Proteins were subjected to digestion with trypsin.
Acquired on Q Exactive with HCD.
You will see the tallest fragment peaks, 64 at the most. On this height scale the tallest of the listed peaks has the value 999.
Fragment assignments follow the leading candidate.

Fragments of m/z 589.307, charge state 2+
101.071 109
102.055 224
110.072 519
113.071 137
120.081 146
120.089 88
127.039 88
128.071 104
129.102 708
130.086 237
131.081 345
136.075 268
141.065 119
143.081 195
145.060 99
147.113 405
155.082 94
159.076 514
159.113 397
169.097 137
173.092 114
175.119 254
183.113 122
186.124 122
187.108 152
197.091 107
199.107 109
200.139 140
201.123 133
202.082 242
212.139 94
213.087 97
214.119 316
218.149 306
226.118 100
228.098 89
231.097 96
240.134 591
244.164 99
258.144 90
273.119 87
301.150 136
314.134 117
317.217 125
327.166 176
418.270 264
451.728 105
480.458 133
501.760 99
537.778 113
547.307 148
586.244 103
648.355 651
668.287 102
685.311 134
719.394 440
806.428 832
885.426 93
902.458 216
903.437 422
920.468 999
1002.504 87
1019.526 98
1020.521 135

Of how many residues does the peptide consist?
Number of residues: 12.

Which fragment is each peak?
y1 +K (147.113), y2 +A (218.149), y3 +V (317.217), y4 +T (418.270), y5 +E (547.307), y6 +T (648.355), y7 +A (719.394), y8 +S (806.428), y9 +N (920.468), y10 +V (1019.526), b2 +AS (159.076), b3 +V (258.144), y1-H2O (129.102), y1-NH3 (130.086), y2-H2O (200.139), y2-NH3 (201.123), y9-H2O (902.458), y9-NH3 (903.437), y9-H2O++ (451.728), y10-NH3 (1002.504), y10-NH3++ (501.760), b2-H2O (141.065), b3-H2O (240.134), a2 (131.081), internal-AT-H2O (155.082), internal-SV-CO (159.113), internal-SV-H2O (169.097), internal-AT (173.092), internal-VN-CO (186.124), internal-SV (187.108), internal-NS (202.082), internal-TE-H2O (213.087), internal-VN (214.119), internal-TE (231.097), internal-NSA (273.119), internal-SVN (301.150), immonium E (102.055)

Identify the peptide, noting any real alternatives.
#1 ASVNSATETVAK 99%

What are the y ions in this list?
y1, y2, y3, y4, y5, y6, y7, y8, y9 and y10.

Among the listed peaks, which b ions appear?
b2 and b3.